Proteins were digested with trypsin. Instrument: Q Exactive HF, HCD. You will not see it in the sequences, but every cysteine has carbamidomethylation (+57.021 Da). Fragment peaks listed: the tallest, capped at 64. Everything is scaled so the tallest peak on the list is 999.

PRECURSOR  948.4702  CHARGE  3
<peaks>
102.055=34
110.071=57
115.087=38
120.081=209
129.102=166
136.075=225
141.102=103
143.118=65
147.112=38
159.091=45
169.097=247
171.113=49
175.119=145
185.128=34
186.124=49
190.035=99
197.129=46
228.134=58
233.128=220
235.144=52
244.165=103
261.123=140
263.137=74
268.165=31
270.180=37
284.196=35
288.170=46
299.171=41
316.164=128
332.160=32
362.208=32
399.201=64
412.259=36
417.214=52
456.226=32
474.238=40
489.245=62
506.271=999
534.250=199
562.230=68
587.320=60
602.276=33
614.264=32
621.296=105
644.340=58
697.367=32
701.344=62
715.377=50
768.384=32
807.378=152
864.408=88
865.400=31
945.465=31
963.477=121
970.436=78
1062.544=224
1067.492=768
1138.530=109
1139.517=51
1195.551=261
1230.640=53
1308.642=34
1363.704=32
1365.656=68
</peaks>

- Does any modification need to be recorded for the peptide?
  Yes, modified as follows: deamidation on N5.

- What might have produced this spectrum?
  * VKDSN[Deamidated]GVYVVPAFTGLGAPYWDPYAR (0.90)

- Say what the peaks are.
  m/z 120.081: immonium F
m/z 136.075: immonium Y
m/z 141.102: PA-CO internal
m/z 143.118: GL-CO internal
m/z 159.091: immonium W
m/z 169.097: PA internal
m/z 171.113: GL internal
m/z 175.119: y1
m/z 197.129: VP internal
m/z 228.134: GLG internal
m/z 233.128: PY-CO internal
m/z 235.144: VY-CO internal
m/z 261.123: PY internal
m/z 263.137: VY internal
m/z 268.165: VPA internal
m/z 299.171: GLGA internal
m/z 316.164: PAF internal
m/z 332.160: APY internal
m/z 362.208: VYV internal
m/z 417.214: PAFT internal
m/z 489.245: y4-NH3
m/z 506.271: y4
m/z 534.250: y8^2
m/z 562.230: PYWD internal
m/z 587.320: PAFTGL internal
m/z 602.276: b6
m/z 621.296: y5
m/z 701.344: b7
m/z 768.384: b15^2
m/z 807.378: y6
m/z 864.408: b8
m/z 945.465: b9-H2O
m/z 963.477: b9
m/z 970.436: y7
m/z 1062.544: b10
m/z 1067.492: y8
m/z 1138.530: y9
m/z 1195.551: y10
m/z 1230.640: b12
m/z 1308.642: y11
m/z 1365.656: y12

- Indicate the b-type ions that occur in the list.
  b6, b7, b8, b9, b10, b12 and b15.

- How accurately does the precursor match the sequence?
  The theoretical m/z is 948.4728, which gives an error of -2.8 ppm.